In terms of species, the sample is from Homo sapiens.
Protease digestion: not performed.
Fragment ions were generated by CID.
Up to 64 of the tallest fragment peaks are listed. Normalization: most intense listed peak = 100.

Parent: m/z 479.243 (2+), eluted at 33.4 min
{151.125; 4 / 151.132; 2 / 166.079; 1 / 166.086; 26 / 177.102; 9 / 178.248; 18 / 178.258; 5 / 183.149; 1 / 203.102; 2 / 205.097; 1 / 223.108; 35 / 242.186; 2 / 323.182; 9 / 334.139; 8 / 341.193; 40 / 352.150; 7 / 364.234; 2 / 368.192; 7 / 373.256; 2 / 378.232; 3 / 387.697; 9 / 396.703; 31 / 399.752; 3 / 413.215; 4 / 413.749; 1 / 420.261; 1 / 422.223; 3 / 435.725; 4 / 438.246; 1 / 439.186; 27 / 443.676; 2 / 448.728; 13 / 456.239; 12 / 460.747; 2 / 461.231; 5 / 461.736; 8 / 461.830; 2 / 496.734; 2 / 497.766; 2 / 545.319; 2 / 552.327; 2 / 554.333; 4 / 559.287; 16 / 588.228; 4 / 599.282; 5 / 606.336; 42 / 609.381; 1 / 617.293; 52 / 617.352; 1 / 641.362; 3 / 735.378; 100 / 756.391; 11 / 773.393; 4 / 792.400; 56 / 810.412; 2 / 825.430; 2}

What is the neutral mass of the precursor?
The m/z less the proton mass (1.00728), all multiplied by 2, is 956.471 Da.

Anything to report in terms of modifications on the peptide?
The answer is no.

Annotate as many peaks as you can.
166.086 → y1
205.097 → y2-H2O
223.108 → y2
323.182 → b3-H2O
334.139 → y3-H2O
341.193 → b3
352.150 → y3
368.192 → b7++
387.697 → b8-H2O++
396.703 → b8++
435.725 → y8++
438.246 → b4
599.282 → y6-H2O
606.336 → b6
617.293 → y6
735.378 → b7
773.393 → y7
792.400 → b8

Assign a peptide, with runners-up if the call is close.
SPRPPAEGF
Assignment confidence: 99%

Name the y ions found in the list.
y1, y2, y3, y6, y7 and y8.

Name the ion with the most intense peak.
At m/z 735.378: b7, corresponding to the first 7 residues (SPRPPAE), charge 1+.

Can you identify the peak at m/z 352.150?
mz=352.150; ion=y3; description=the last 3 residues (EGF), charge 1+